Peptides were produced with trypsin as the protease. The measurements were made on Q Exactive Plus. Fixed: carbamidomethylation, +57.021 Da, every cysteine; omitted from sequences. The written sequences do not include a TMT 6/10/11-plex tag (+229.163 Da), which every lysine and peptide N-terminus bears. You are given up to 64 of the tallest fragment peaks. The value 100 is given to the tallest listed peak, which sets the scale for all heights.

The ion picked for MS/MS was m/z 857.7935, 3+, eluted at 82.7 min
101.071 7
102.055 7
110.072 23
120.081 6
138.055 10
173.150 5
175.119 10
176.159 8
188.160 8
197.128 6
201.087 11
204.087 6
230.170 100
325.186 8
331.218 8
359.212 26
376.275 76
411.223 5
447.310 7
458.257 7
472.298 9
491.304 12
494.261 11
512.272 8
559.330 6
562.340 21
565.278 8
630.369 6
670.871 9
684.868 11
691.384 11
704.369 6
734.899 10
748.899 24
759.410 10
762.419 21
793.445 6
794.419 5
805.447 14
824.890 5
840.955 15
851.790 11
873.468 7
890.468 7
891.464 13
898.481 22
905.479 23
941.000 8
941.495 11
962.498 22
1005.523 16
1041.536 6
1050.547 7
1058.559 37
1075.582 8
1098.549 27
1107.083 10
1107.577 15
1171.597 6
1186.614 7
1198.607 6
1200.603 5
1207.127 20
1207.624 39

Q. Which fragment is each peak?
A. 376.275 is y(1) +K, 491.304 is y(2) +D, 562.340 is y(3) +A, 691.384 is y(4) +E, 762.419 is y(5) +A, 891.464 is y(6) +E, 962.498 is y(7) +A, 1075.582 is y(8) +I, 1050.547 is y(17)(2+), 1107.083 is y(18)(2+) +L, 359.212 is b(1) +E, 472.298 is b(2) +L, 559.330 is b(3) +S, 630.369 is b(4) +A, 759.410 is b(5) +E, 458.257 is b(6)(2+) +R, 684.868 is b(10)(2+), 748.899 is b(11)(2+) +Q, 805.447 is b(12)(2+) +I, 840.955 is b(13)(2+) +A, 905.479 is b(14)(2+) +E, 941.000 is b(15)(2+) +A, 1005.523 is b(16)(2+) +E, 1098.549 is b(18)(2+) +AD, 1058.559 is y(8)-NH3, 1186.614 is y(9)-NH3, 1041.536 is y(17)-H2O(2+), 898.481 is b(6)-NH3, 331.218 is a(1), 851.790 is prec-H2O(3+), 201.087 is AE internal, 325.186 is PLN internal, 101.071 is immonium Q, 102.055 is immonium E, 230.170 is whole tag, 941.495 is b(15)(2+) M+1, 1107.577 is y(18)(2+) M+1

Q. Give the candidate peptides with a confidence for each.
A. ELSAERPLNEQIAEAEADK (confident)

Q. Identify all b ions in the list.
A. b1, b2, b3, b4, b5, b6, b10, b11, b12, b13, b14, b15, b16 and b18.

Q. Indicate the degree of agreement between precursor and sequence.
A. A theoretical m/z of 857.7937 puts the error at -0.3 ppm.

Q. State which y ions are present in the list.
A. y1, y2, y3, y4, y5, y6, y7, y8, y17 and y18.

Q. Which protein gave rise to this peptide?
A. Secretogranin-3 (SCG3, A0A8C0TMW7), residues 153 to 171 (shared; other genes: 3).